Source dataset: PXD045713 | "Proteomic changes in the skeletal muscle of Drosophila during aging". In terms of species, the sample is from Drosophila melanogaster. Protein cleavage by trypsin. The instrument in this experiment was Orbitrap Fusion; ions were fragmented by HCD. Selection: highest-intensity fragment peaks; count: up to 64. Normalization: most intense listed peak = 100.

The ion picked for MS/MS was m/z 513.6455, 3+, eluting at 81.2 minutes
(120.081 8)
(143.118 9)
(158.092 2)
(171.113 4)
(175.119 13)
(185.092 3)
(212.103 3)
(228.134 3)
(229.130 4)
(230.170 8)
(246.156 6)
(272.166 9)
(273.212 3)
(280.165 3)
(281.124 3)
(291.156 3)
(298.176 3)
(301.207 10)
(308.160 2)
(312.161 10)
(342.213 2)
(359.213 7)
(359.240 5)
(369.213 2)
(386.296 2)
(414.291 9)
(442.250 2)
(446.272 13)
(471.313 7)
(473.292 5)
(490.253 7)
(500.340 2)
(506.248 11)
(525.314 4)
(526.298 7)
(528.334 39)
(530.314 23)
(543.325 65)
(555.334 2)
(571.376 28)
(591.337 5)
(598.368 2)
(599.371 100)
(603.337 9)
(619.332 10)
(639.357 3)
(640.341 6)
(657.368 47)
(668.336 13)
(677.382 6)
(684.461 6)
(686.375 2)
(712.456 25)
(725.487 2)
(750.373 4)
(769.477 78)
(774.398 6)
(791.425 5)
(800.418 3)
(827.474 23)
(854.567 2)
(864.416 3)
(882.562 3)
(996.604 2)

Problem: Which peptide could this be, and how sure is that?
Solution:
1) [+229.1629]-ALGGALGINPSLAR	0.99

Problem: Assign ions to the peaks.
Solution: 175.119 = y1 +R | 246.156 = y2 +A | 359.240 = y3 +L | 446.272 = y4 +S | 543.325 = y5 +P | 272.166 = y5(2+) | 657.368 = y6 +N | 827.474 = y8 +GI | 301.207 = b1 +[+229.1629]-A | 414.291 = b2 +L | 471.313 = b3 +G | 528.334 = b4 +G | 599.371 = b5 +A | 712.456 = b6 +L | 769.477 = b7 +G | 882.562 = b8 +I | 996.604 = b9 +N | 158.092 = y1-NH3 | 229.130 = y2-NH3 | 342.213 = y3-NH3 | 525.314 = y5-H2O | 526.298 = y5-NH3 | 639.357 = y6-H2O | 640.341 = y6-NH3 | 273.212 = a1 | 386.296 = a2 | 500.340 = a4 | 571.376 = a5 | 684.461 = a6 | 854.567 = a8 | 143.118 = int LG-CO | 171.113 = int LG | 185.092 = int PS | 212.103 = int NP | 228.134 = int IN | 280.165 = int PSL-H2O | 298.176 = int PSL | 369.213 = int PSLA | 230.170 = intact tag

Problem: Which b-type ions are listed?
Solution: b1, b2, b3, b4, b5, b6, b7, b8 and b9.